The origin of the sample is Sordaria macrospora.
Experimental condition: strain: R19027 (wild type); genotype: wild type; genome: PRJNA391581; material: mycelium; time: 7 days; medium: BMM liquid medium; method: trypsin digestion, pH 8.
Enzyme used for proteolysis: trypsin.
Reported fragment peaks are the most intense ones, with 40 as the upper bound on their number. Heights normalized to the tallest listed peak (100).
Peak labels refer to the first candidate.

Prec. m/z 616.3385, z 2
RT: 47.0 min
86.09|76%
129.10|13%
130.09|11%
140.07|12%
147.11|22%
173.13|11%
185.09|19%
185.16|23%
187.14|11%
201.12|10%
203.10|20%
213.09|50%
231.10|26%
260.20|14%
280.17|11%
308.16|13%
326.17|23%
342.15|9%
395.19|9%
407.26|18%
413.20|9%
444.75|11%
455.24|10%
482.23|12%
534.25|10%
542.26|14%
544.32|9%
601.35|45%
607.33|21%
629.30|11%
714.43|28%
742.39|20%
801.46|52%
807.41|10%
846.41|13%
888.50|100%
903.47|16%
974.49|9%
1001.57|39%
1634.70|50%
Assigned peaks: 86.09: L/I immonium, 129.10: y1-H2O, 130.09: y1-NH3, 147.11: y1, 173.13: internal LS-CO, 201.12: internal LS, 203.10: a2, 213.09: b2-H2O, 231.10: b2, 260.20: y2, 326.17: b3-H2O, 342.15: internal GHF, 407.26: y3, 444.75: y8^2, 455.24: internal LGHF, 544.32: y4, 601.35: y5, 607.33: precursor-H2O^2, 714.43: y6, 801.46: y7, 807.41: b8-H2O, 888.50: y8, 1001.57: y9
Peptide call: ETLSSLGHFLK (prob. 99%)
Molecular formula: C56H90N14O17
Calculated monoisotopic mass: 1230.6608 Da
Bonds covered: 9 of 10
Protein's organism: Sordaria macrospora
Observed mass: 1230.662 Da
Order not fixed by the main ion series: E1-T2